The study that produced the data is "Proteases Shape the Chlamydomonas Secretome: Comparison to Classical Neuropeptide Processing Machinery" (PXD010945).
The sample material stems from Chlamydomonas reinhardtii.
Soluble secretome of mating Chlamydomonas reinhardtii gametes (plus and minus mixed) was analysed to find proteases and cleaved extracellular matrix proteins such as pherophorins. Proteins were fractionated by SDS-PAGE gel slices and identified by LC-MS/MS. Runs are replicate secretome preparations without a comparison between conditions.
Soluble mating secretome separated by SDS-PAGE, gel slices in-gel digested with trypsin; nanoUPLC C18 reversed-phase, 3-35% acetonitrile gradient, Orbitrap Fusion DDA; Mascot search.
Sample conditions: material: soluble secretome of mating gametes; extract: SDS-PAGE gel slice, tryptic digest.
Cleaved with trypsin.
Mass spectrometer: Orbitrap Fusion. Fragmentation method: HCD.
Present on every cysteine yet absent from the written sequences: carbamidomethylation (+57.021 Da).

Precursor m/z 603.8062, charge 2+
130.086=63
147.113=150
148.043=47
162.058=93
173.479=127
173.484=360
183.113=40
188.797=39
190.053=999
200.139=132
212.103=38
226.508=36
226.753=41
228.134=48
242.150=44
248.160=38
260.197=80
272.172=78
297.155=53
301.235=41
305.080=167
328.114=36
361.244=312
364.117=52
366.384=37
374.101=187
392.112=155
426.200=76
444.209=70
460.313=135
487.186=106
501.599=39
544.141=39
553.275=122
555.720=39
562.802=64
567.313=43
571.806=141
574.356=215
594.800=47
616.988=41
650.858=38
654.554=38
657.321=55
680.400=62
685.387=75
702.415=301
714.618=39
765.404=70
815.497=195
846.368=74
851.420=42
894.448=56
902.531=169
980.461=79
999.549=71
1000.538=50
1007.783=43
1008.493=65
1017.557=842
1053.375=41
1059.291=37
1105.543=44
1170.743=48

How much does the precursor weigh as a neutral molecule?
With 1.00728 as the proton mass, (m/z − 1.00728) × 2 = 1205.598 Da.

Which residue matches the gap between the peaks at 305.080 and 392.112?
Subtraction gives 87.032, which matches the residue mass of serine (S) (87.032).

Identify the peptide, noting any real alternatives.
[+42.0106]-M[+15.9949]DSLQNVTLK (high)

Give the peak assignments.
130.086 y1-NH3; 147.113 y1; 162.058 a1; 190.053 b1; 242.150 internal LQ; 260.197 y2; 305.080 b2; 328.114 b3-CH4SO; 361.244 y3; 364.117 a3; 374.101 b3-H2O; 392.112 b3; 444.209 internal DSLQ; 460.313 y4; 487.186 b4-H2O; 571.806 p-CH4SO^2; 574.356 y5; 594.800 p-H2O^2; 685.387 y6-NH3; 702.415 y6; 815.497 y7; 846.368 b7; 902.531 y8; 999.549 y9-H2O; 1000.538 y9-NH3; 1017.557 y9

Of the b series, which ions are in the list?
b1, b2, b3 and b7.

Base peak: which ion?
The peak at m/z 190.053 belongs to b1, i.e. the first residue (M), charge 1+.

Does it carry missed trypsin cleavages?
No missed sites.